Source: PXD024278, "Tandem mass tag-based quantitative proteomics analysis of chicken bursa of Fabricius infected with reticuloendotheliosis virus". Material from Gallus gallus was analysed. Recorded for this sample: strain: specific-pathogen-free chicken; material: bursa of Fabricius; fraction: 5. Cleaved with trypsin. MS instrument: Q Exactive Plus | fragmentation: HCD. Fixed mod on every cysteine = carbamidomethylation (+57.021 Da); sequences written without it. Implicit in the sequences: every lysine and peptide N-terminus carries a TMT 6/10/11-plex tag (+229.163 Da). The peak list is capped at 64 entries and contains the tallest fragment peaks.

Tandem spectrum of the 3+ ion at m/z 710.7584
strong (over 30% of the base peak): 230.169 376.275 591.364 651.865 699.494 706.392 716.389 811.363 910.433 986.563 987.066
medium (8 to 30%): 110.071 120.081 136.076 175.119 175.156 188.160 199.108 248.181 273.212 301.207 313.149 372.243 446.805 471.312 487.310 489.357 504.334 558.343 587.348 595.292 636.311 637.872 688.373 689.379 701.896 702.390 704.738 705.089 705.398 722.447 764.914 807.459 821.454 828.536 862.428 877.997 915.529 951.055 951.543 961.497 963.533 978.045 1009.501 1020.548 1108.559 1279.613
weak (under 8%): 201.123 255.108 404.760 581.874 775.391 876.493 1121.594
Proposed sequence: AAVSEKEEEPIIK (99%)
Formula: C87[13C]12H167N18[15N]3O29; Matched intensity: 39%; Bonds covered: 11 of 12; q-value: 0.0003; Protein match: Autophagy related 2A (ATG2A, A0A1D5P759); Taxon: Gallus gallus; Stretches of unproven order: K6-E7
Peak annotations:
376.275	y1
489.357	y2
699.494	y4
828.536	y5
722.447	y8++
915.529	y12++
301.207	b1
372.243	b2
471.312	b3
558.343	b4
587.348	b7++
651.865	b8++
716.389	b9++
764.914	b10++
821.454	b11++
877.997	b12++
273.212	a1
230.169	intact tag